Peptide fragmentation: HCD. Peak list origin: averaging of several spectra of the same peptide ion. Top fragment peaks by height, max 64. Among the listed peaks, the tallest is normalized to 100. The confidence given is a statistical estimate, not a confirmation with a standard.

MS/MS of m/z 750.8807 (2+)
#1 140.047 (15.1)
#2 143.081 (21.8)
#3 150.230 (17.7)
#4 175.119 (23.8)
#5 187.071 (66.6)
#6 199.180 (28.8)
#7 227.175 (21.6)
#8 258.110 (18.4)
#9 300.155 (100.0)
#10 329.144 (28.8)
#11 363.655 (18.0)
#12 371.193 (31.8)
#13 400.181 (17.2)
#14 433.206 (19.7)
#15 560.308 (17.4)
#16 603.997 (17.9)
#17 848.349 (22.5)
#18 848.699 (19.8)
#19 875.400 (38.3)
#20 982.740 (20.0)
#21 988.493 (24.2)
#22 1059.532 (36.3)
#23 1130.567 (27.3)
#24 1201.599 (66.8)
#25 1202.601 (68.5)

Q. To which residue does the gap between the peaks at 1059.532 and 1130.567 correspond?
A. A residue mass of 71.037, that of alanine (A), matches the observed gap of 71.035.

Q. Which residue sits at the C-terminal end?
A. It is arginine (R).

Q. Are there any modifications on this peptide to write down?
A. Yes, specifically deamidation on N11.

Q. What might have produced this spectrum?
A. DAIAAAIDVLN[Deamidated]EER, 0.99

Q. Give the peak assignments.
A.
300.155: b3
1202.601: y11 isotope
1201.599: y11
187.071: b2
875.400: y7
1059.532: y9
371.193: b4
1130.567: y10
988.493: y8
175.119: y1
143.081: int AA
433.206: y3

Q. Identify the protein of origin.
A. Threonylcarbamoyl-AMP synthase (tsaC, P45748), residues 8 to 21.

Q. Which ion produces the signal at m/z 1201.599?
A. The annotation at m/z 1201.599 is y11, which stands for the last 11 residues (AAAIDVLNEER), charge 1+.

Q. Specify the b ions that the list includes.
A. b2, b3 and b4.

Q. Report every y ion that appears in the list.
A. y1, y3, y7, y8, y9, y10 and y11.